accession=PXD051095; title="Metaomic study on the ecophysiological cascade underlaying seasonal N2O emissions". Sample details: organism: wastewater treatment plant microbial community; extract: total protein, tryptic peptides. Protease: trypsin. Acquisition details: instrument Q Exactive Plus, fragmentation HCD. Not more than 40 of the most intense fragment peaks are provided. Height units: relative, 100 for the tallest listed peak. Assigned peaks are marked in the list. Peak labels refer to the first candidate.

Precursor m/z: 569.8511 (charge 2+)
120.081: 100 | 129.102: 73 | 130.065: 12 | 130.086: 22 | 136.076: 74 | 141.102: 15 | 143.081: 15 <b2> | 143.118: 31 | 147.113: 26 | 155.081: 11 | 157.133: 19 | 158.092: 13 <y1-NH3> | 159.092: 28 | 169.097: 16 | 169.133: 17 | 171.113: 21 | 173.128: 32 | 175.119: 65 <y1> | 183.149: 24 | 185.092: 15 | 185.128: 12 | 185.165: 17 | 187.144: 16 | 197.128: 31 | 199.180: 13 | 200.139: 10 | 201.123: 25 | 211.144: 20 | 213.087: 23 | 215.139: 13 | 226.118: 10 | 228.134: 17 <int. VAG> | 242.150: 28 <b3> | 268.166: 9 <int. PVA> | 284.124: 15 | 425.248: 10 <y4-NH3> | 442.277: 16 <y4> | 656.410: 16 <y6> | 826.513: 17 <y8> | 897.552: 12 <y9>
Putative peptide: AAVAGLTLPVAR
Conf.: 99%
Modifications: none
Molecular formula: C51H91N15O14
Calculated monoisotopic mass: 1137.6870 Da
Mass error: +0.6 ppm
Protein: 3-hydroxyacyl-CoA dehydrogenase (CRU78_14050, A0A6A7RXC0)
Neutral mass: 1137.688 Da